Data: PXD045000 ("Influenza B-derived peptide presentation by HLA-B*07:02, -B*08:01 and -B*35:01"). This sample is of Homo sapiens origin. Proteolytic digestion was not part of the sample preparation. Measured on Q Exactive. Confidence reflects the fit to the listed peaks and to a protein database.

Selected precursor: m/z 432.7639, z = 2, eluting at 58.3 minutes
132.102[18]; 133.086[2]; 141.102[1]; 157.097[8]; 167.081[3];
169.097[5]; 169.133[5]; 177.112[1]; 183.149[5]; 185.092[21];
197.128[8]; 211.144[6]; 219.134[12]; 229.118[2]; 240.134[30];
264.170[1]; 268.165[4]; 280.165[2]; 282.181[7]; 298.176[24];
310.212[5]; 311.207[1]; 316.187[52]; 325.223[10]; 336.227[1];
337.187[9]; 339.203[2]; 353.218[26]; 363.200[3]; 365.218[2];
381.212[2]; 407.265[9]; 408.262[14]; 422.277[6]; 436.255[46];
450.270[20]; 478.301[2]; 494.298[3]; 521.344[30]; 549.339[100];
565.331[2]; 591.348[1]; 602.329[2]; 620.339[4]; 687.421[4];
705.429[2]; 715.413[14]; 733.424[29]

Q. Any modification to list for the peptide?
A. No, none to report.

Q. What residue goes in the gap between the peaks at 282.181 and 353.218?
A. The gap is 71.037, which matches alanine (A), residue mass 71.037.

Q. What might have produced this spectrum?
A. IPAAPVPSL - firm

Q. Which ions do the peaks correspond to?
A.
- y1, 132.10
- int PA-CO, 141.10
- int PS-CO, 157.10
- int PS-H2O, 167.08
- int PA, 169.10
- int PV-CO, 169.13
- a2, 183.15
- int PS, 185.09
- int PV, 197.13
- b2, 211.14
- y2, 219.13
- int PAA, 240.13
- b3-H2O, 264.17
- int APV, 268.17
- b3, 282.18
- y3-H2O, 298.18
- y3, 316.19
- a4, 325.22
- int PAAP, 337.19
- int AAPV, 339.20
- b4, 353.22
- int APVP, 365.22
- int PVPS, 381.21
- a5, 422.28
- int PAAPV, 436.26
- b5, 450.27
- y5-H2O, 494.30
- a6, 521.34
- b6, 549.34
- y6-H2O, 565.33
- a8, 705.43
- b8-H2O, 715.41
- b8, 733.42

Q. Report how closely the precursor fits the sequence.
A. theoretical_mz=432.7631; error=+1.8 ppm.